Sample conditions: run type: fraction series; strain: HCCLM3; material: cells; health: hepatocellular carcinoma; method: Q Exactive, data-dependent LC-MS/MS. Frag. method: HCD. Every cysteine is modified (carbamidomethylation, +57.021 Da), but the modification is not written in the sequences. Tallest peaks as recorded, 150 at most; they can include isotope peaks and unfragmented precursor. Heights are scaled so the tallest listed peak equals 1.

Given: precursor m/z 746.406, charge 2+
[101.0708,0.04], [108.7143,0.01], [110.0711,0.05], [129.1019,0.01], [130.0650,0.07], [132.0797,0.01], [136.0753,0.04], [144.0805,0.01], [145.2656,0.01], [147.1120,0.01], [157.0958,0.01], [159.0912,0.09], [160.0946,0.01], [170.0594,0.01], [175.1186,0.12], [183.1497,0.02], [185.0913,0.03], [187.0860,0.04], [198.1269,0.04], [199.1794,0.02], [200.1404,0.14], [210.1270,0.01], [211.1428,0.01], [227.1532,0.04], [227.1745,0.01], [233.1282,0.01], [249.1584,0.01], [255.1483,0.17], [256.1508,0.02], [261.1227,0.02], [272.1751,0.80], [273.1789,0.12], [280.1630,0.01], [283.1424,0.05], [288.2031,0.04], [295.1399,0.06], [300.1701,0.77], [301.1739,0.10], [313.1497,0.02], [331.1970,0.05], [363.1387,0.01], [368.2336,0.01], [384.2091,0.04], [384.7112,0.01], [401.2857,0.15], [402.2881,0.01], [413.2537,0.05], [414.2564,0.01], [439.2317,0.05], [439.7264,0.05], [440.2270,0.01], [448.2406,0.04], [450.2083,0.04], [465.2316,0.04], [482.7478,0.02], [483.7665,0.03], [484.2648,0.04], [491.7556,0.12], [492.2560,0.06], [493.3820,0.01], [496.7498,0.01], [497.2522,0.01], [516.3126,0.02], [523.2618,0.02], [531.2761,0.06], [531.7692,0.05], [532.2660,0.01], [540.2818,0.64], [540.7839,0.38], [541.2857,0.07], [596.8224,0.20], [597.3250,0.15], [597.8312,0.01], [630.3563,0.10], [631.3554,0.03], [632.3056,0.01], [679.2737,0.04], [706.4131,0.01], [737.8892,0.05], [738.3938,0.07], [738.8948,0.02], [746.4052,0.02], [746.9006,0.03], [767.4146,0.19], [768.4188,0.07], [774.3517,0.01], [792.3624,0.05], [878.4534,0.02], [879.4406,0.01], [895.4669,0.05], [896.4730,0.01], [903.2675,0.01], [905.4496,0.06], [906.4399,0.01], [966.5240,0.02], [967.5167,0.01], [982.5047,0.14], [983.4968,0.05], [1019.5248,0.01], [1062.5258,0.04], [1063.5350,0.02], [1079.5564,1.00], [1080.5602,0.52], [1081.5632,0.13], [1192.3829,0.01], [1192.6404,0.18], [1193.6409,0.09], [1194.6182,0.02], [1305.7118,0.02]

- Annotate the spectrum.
  175.12: y1
288.20: y2
401.29: y3
516.31: y4
630.36: y5
767.41: y6
384.21: y6++
895.47: y7
448.24: y7++
982.50: y8
491.76: y8++
1079.56: y9
540.28: y9++
1192.64: y10
596.82: y10++
300.17: b2
413.25: b3
878.45: y7-NH3
439.23: y7-H2O++
439.73: y7-NH3++
482.75: y8-H2O++
1062.53: y9-NH3
531.28: y9-H2O++
531.77: y9-NH3++
272.18: a2
737.89: precursor-NH3++
746.41: precursor++
157.10: int(PS-CO)
183.15: int(LP-CO)
185.09: int(PS)
199.18: int(LL-CO)
211.14: int(LP)
227.17: int(LL)
295.14: int(PSQ-H2O)
313.15: int(PSQ)
450.21: int(PSQH)
679.27: int(PSQHND)
101.07: Imm-Q
110.07: Imm-H
159.09: Imm-W
160.09: Imm-W isotope
273.18: a2 isotope
301.17: b2 isotope
384.71: y6++ isotope
402.29: y3 isotope
414.26: b3 isotope
440.23: y7-NH3++ isotope
492.26: y8++ isotope
532.27: y9-NH3++ isotope
540.78: y9++ isotope
541.29: y9++ 2nd isotope
597.33: y10++ isotope
597.83: y10++ 2nd isotope
631.36: y5 isotope
738.39: precursor-NH3++ isotope
738.89: precursor-NH3++ 2nd isotope
746.90: precursor++ isotope
768.42: y6 isotope
896.47: y7 isotope
1063.54: y9-NH3 isotope
1080.56: y9 isotope
1081.56: y9 2nd isotope
1193.64: y10 isotope

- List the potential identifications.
  WLLPSQHNDIIR (confidence 99%)